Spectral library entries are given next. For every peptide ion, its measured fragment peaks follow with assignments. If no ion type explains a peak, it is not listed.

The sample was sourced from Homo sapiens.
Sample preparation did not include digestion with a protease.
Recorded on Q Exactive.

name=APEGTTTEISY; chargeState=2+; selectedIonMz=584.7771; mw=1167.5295
|m/z|intensité|attribution|
|:-:|:-:|:-:|
|136.076|42.2|imm. Y|
|141.102|4.3|a2|
|169.097|3.2|b2|
|173.129|2.3|internal IS-CO|
|182.081|100.0|y1|
|199.108|2.2|internal PE-CO|
|201.123|6.8|internal IS|
|227.102|6.6|internal PE|
|251.103|11.2|y2-H2O|
|269.113|96.8|y2|
|284.123|7.0|internal PEG|
|298.140|2.0|b3|
|314.135|2.4|internal TTE-H2O|
|332.146|2.2|internal TTE|
|355.161|2.0|b4|
|385.171|14.8|internal PEGT|
|431.214|2.6|internal TEIS|
|438.198|4.4|b5-H2O|
|456.210|6.3|b5|
|486.223|4.8|internal PEGTT|
|539.245|8.4|b6-H2O|
|557.257|4.4|b6|
|587.267|2.0|internal PEGTTT|
|640.294|14.6|b7-H2O|
|658.306|5.6|b7|
|759.350|10.5|a8|
|769.334|39.3|b8-H2O|
|787.348|82.3|b8|
|872.438|12.6|a9|
|882.415|12.5|b9-H2O|
|900.429|24.5|b9|
|969.451|17.1|b10-H2O|
|987.463|5.2|b10|
$$$$
ID confidence: near certain

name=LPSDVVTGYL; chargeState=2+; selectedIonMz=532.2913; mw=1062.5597
|m/z|intensité|attribution|
|:-:|:-:|:-:|
|132.102|37.6|y1|
|136.076|100.0|imm. Y|
|159.077|2.8|internal TG|
|173.128|1.6|internal VT-CO|
|183.149|1.8|a2|
|185.092|1.5|internal PS|
|193.097|11.9|internal GY-CO|
|201.123|2.0|internal VT|
|211.144|2.2|b2|
|221.092|3.5|internal GY|
|240.135|1.7|internal VTG-H2O|
|258.146|1.5|internal VTG|
|282.108|2.8|internal PSD-H2O|
|295.165|15.3|y2|
|298.178|1.6|b3|
|300.119|19.4|internal PSD|
|322.140|7.7|internal TGY|
|399.187|27.6|internal PSDV|
|413.202|6.5|b4|
|421.210|1.7|internal VTGY|
|435.222|2.0|y4-H2O|
|484.277|12.2|a5|
|494.264|2.2|b5-H2O|
|498.256|19.8|internal PSDVV|
|512.272|20.0|b5|
|599.302|4.0|internal PSDVVT|
|611.339|10.3|b6|
|694.375|17.5|b7-H2O|
|741.415|8.1|a8|
|751.401|9.6|b8-H2O|
|769.410|26.2|b8|
|904.475|4.6|a9|
|914.457|2.8|b9-H2O|
|932.466|2.7|b9|
$$$$
ID confidence: near certain